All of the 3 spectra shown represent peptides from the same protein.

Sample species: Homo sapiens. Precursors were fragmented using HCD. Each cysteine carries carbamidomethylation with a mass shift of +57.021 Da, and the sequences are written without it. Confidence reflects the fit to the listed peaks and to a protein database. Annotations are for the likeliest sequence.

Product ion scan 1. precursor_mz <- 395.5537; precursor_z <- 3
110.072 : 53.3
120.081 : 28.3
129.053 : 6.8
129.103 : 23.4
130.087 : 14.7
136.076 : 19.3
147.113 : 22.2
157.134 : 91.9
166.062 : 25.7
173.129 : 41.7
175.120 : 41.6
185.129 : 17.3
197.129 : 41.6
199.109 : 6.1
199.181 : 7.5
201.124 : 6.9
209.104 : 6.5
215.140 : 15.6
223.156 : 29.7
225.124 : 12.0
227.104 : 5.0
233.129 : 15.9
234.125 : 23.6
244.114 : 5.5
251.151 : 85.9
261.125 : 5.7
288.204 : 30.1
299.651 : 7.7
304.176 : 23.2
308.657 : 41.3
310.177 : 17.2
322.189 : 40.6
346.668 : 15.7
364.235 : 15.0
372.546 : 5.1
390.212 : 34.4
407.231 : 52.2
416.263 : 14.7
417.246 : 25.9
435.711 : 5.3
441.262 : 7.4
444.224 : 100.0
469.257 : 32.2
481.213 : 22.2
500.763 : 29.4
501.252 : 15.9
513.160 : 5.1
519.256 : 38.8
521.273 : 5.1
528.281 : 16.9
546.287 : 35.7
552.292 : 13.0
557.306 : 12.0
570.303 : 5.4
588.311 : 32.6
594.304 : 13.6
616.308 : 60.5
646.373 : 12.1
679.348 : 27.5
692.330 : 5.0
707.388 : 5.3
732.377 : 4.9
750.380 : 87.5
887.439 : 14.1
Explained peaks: 110.072 [immonium H], 129.103 [y1-H2O], 130.087 [y1-NH3], 136.076 [immonium Y], 147.113 [y1], 157.134 [a2], 185.129 [b2], 310.177 [y2], 322.189 [int IHA], 364.235 [int LIH], 407.231 [y3], 435.711 [y8-NH3++], 444.224 [y8++], 500.763 [y9++], 521.273 [y4], 557.306 [y10++], 646.373 [b7-H2O], 679.348 [y6], 750.380 [y7], 887.439 [y8]
Sequence: ALIHAGTNPYK
Certainty: secure, 99%

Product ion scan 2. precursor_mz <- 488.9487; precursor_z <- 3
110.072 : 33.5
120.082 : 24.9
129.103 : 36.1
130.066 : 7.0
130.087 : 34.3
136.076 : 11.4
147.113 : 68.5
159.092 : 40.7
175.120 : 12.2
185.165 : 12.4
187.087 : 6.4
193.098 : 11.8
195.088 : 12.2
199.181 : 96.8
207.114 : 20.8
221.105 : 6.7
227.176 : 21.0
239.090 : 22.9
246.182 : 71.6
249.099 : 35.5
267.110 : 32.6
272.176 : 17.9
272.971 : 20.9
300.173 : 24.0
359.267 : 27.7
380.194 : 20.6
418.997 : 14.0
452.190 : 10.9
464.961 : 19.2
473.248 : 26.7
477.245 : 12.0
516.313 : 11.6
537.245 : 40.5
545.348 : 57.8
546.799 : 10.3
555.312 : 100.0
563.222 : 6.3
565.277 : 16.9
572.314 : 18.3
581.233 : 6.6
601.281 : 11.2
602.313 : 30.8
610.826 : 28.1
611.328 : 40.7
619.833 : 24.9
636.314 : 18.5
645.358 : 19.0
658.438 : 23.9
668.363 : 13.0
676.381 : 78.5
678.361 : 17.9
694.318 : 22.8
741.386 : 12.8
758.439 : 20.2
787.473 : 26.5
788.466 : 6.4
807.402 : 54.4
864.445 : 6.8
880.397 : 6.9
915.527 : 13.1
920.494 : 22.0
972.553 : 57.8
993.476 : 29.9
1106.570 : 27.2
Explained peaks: 110.072 [immonium H], 129.103 [y1-H2O], 130.087 [y1-NH3], 147.113 [y1], 159.092 [immonium W], 195.088 [int HG], 199.181 [a2], 227.176 [b2], 246.182 [y2], 249.099 [int EH-H2O], 267.110 [int EH], 272.176 [int LW-CO], 300.173 [int LW], 359.267 [y3], 380.194 [int LEH], 452.190 [int EHGQ], 545.348 [y4], 546.799 [y9-NH3++], 555.312 [y9++], 610.826 [y10-H2O++], 611.328 [y10-H2O++ 13C], 619.833 [y10++], 658.438 [y5], 676.381 [y11++], 678.361 [b6], 787.473 [y6], 807.402 [b7], 915.527 [y7], 920.494 [b8], 972.553 [y8], 1106.570 [b9]
Sequence: LLEHGQELWIVK
Certainty: secure, 99%

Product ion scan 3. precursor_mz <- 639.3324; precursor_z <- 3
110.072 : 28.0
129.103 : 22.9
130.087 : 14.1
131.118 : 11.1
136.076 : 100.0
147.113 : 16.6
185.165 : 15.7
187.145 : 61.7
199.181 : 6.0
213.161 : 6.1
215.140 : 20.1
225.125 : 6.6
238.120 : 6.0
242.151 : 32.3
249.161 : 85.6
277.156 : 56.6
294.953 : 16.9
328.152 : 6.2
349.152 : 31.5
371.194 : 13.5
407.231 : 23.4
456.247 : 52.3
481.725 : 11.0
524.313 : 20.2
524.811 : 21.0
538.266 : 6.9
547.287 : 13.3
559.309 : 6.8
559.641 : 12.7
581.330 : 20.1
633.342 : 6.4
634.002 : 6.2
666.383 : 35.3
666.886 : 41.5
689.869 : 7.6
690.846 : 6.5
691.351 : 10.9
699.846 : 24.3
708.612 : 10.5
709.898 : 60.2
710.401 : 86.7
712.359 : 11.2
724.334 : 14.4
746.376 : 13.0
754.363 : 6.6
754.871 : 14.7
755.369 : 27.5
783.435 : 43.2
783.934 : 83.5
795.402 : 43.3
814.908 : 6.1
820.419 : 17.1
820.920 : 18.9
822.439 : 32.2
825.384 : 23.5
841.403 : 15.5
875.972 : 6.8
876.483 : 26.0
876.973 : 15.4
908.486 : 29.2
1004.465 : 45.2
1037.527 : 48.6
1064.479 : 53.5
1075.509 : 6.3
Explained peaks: 110.072 [immonium H], 129.103 [y1-H2O], 130.087 [y1-NH3], 136.076 [immonium Y], 147.113 [y1], 249.161 [a2], 277.156 [b2], 407.231 [y3], 481.725 [y8++], 538.266 [y4], 689.869 [b12++], 690.846 [y12-H2O++], 691.351 [y12-H2O++ 13C], 699.846 [y12++], 724.334 [y6], 746.376 [b13-H2O++], 754.871 [y13-H2O++], 755.369 [b13++], 795.402 [b14-NH3++], 820.419 [y14++], 820.920 [y14++ 13C], 825.384 [y7], 876.973 [y15++]
Sequence: YLIQHSVIHTGEMPYK
Certainty: secure, 99%

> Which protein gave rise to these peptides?
Zinc finger protein 550 (ZNF550, Q7Z398).

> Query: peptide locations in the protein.
LLEHGQELWIVK (63-74), ALIHAGTNPYK (194-204), YLIQHSVIHTGEMPYK (385-400).

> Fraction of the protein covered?
39 of its 422 residues (9%).